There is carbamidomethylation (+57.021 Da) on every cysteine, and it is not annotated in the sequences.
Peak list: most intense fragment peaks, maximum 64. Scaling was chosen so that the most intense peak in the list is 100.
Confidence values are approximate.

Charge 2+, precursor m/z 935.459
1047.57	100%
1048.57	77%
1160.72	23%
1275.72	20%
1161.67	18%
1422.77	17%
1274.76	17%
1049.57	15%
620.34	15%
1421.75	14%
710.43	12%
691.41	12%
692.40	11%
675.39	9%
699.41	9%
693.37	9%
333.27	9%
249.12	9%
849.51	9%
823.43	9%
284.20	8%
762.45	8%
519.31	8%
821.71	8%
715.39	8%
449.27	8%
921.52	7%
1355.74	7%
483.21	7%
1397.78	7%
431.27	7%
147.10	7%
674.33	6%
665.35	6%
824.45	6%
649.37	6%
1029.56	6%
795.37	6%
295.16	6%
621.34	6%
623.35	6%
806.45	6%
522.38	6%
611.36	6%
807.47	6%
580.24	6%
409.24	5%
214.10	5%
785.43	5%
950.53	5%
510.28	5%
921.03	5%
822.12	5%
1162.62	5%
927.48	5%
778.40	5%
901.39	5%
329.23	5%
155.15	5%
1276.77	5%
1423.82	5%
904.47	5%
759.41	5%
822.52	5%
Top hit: ISTM[+15.9949]FNLPTSAATGEWK
P(correct): 0.99
Formula: C83H128N20O27S
Calculated mass: 1868.8979 Da
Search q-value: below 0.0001
Protein: Uncharacterized protein (Nmar_1328, A9A2I5)
Position in protein: 350-366
Organism: Nitrosopumilus maritimus
Measured neutral mass: 1868.903 Da
Order taken from the database: I1-M4, G14-E15
Fragment annotation: y1+ (147.10); b3-H2O+ (284.20); y2+ (333.27); b4-H2O+ (431.27); b4+ (449.27); y4+ (519.31); y5+ (620.34); y5+ iso1 (621.34); y6-NH3+ (674.33); y6+ (691.41); b6+ (710.43); y7+ (762.45); b7-NH3+ (806.45); b7+ (823.43); y8+ (849.51); y9+ (950.53); y10-H2O+ (1029.56); y10+ (1047.57); y10+ iso1 (1048.57); y11+ (1160.72); y12+ (1274.76); y13+ (1421.75)

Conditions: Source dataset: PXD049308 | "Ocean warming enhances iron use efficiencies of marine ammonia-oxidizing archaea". This sample is of Nitrosopumilus maritimus SCM1 origin. The sample: strain: SCM1; material: whole cells; medium: trace metal clean medium with 1 mM ammonia. Proteins were digested with trypsin. Acquired on Orbitrap Fusion. Fragments were measured at unit resolution, so match them within 0.5 m/z.